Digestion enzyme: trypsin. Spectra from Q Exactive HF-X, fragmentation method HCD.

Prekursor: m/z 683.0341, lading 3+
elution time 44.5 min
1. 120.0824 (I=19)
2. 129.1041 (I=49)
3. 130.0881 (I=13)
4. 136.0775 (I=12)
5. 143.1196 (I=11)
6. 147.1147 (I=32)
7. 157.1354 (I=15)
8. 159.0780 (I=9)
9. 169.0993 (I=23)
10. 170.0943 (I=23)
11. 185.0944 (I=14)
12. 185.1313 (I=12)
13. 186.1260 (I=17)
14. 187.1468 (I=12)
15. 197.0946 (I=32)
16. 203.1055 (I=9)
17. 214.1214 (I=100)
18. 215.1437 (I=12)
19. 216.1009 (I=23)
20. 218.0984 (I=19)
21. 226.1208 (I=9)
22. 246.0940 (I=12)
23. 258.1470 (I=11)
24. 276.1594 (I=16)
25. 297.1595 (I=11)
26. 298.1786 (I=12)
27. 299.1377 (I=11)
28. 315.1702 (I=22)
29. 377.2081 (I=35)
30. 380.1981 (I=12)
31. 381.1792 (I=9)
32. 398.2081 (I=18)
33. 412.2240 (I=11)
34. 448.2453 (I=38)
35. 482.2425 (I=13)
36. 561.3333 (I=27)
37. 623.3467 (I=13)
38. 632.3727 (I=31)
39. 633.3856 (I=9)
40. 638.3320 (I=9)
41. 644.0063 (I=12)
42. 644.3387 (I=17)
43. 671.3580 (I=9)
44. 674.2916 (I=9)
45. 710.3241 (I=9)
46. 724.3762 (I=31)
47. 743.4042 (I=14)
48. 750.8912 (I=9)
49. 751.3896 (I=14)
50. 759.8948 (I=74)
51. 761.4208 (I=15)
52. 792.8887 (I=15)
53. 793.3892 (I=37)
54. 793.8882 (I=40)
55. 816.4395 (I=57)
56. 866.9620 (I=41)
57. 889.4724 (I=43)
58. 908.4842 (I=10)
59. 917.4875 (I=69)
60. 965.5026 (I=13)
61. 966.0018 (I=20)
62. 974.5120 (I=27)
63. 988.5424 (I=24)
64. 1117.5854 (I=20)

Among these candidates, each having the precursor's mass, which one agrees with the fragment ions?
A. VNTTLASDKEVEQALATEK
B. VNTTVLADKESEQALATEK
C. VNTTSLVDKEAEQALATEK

A
Matched b and y ions stand at 18 for A, 13 for B and 13 for C.

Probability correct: 0.99
Assigned peaks:
m/z 129.1041: y1-H2O
m/z 130.0881: y1-NH3
m/z 147.1147: y1
m/z 157.1354: internal-LA-CO
m/z 159.0780: internal-AS
m/z 185.0944: internal-TT-H2O
m/z 185.1313: internal-LA
m/z 186.1260: a2
m/z 187.1468: internal-TL-CO
m/z 197.0946: b2-NH3
m/z 203.1055: internal-TT
m/z 214.1214: b2
m/z 215.1437: internal-TL
m/z 216.1009: internal-NT
m/z 258.1470: y2-H2O
m/z 276.1594: y2
m/z 297.1595: b3-H2O
m/z 315.1702: b3
m/z 377.2081: y3
m/z 398.2081: b4-H2O
m/z 448.2453: y4
m/z 561.3333: y5
m/z 623.3467: y11²⁺
m/z 632.3727: y6
m/z 644.3387: b12²⁺
m/z 724.3762: y13²⁺
m/z 743.4042: y7-NH3
m/z 750.8912: y14-H2O²⁺
m/z 751.3896: y14-NH3²⁺
m/z 759.8948: y14²⁺
m/z 816.4395: y15²⁺
m/z 866.9620: y16²⁺
m/z 889.4724: y8
m/z 908.4842: y17-H2O²⁺
m/z 917.4875: y17²⁺
m/z 965.5026: y18-H2O²⁺
m/z 966.0018: y18-NH3²⁺
m/z 974.5120: y18²⁺
m/z 988.5424: y9
m/z 1117.5854: y10